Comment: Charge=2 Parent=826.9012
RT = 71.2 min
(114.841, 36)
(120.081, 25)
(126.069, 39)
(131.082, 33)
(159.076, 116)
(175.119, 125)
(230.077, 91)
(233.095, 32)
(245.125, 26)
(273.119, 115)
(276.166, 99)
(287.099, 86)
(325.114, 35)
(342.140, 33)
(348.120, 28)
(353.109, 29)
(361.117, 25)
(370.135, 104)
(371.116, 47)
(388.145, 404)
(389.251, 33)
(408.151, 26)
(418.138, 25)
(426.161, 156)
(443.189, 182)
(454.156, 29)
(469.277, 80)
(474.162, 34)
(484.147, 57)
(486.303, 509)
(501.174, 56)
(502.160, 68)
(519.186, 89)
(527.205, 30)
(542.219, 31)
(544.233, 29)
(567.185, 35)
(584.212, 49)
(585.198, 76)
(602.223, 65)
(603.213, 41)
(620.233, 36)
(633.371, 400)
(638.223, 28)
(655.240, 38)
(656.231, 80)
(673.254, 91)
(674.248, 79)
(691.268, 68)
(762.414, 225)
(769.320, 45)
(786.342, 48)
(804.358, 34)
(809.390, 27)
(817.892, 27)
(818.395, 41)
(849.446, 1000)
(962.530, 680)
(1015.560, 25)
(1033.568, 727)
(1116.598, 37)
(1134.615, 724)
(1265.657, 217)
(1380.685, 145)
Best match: TGNDMTALSEFPITR (prob. 99%)
Mods: none | Monoisotopic mass: 1651.7876 Da | Share of listed intensity explained: 86% | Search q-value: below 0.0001 | Protein match: Glutathione S-transferase, N-terminal domain (Pden_2264, A1B4B2) | Protein positions: 2-16 | Taxon: Paracoccus denitrificans | Observed mass: 1651.788 Da | Order taken from the database: T1-G2
Peak annotations:
120.08,imm. F
131.08,a2
159.08,b2
175.12,y1
230.08,internal ND
233.10,internal MT
245.13,a3
273.12,b3
276.17,y2
287.10,internal GND
348.12,internal DMT
361.12,internal NDM
370.14,b4-H2O
371.12,b4-NH3
388.15,b4
389.25,y3
418.14,internal GNDM
469.28,y4-NH3
486.30,y4
501.17,b5-H2O
502.16,b5-NH3
519.19,b5
602.22,b6-H2O
603.21,b6-NH3
620.23,b6
633.37,y5
673.25,b7-H2O
674.25,b7-NH3
691.27,b7
762.41,y6
786.34,b8-H2O
804.36,b8
817.89,p-H2O++
818.40,p-NH3++
849.45,y7
962.53,y8
1015.56,y9-H2O
1033.57,y9
1116.60,y10-H2O
1134.62,y10
1265.66,y11
1380.69,y12

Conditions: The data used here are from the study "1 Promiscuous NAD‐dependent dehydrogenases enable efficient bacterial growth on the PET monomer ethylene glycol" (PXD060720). The specimen is from Paracoccus denitrificans SD1. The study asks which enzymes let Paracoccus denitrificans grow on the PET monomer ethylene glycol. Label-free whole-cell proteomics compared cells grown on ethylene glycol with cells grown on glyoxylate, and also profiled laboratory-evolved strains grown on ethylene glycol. Recorded for this sample: material: cells. Cleaved with trypsin. Peptides were fragmented with HCD and the spectra were recorded on Orbitrap Exploris 480.